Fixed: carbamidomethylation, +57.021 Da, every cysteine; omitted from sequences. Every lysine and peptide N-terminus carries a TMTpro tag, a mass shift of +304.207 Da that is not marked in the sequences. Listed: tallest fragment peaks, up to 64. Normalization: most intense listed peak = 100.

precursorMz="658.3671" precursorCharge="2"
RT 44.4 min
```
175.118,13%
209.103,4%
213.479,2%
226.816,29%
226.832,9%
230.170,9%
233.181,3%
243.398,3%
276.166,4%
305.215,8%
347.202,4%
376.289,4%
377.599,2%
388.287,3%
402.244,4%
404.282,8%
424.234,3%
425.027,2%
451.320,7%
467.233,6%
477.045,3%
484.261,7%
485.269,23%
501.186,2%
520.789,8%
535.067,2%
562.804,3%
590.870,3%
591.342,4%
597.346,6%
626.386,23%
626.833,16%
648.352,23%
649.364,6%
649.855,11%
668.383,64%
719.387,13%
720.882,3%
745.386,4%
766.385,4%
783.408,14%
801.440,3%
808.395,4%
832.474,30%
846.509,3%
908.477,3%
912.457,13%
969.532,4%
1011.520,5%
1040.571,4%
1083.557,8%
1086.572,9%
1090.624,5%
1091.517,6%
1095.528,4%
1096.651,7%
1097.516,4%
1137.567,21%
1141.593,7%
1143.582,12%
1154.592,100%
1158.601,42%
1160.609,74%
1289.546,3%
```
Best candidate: VEDALHATR (99%)
Theoretical neutral mass: 1314.7217 Da; Precursor error: -1.5 ppm; Share of listed intensity explained: 37%; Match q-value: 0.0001; Precursor neutral mass: 1314.720 Da; Stretches of unproven order: none
Fragment ions: 175.12 -> y1, 276.17 -> y2, 305.22 -> whole tag, 347.20 -> y3, 376.29 -> a1, 404.28 -> b1, 467.23 -> y4-17, 484.26 -> y4, 485.27 -> b6^2, 520.79 -> b7^2, 597.35 -> y5, 648.35 -> b3, 649.36 -> precursor-18^2, 649.86 -> precursor-17^2, 668.38 -> y6, 719.39 -> b4, 766.39 -> y7-17, 783.41 -> y7, 832.47 -> b5, 912.46 -> y8, 969.53 -> b6, 1040.57 -> b7

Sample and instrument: Digestion of the proteins employed trypsin. The instrument in this experiment was Orbitrap Fusion Lumos.